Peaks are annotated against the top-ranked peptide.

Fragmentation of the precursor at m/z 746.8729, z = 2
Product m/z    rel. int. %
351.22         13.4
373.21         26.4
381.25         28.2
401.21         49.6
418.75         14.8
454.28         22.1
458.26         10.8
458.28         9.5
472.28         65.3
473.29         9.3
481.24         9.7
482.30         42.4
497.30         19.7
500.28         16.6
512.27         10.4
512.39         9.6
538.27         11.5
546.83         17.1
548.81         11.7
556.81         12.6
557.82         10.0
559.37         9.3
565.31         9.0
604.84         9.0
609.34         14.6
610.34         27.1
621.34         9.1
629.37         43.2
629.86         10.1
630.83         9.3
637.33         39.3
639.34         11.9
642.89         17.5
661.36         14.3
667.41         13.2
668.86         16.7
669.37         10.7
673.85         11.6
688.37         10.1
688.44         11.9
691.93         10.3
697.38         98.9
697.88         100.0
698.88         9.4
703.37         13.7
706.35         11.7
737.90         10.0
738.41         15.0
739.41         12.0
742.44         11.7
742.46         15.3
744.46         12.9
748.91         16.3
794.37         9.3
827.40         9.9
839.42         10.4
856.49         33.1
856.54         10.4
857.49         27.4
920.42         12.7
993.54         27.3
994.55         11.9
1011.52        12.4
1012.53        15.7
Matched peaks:
381.25 y3 +YAK
482.30 y4 +T
629.37 y5 +F
742.46 y6 +L
856.49 y7 +N
546.83 y9^2 +VH
668.86 y11^2 +ED
697.38 y12^2 +G
401.21 b4
500.28 b5 +V
637.33 b6 +H
1011.52 b9 +NLF
839.42 y7-17
373.21 a4
472.28 a5
993.54 y8 or b9-18
737.90 precursor-18^2
Call: VGEDVHNLFTYAK
Match probability: 0.99
Modifications: none | Intensity explained: 45% | Backbone bonds with an ion: 9 of 12 | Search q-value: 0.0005 | Peptide ends: one end was not made by the enzyme | Residues the ladder does not order: E3-D4, Y11-K13

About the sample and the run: Source species: Saccharomyces cerevisiae. The sample: strain: BY4741; material: isolated vacuoles; genotype: vps35 deletion; time: stationary phase. The proteins had been digested by trypsin. Fragments were measured at unit resolution, so match them within 0.5 m/z.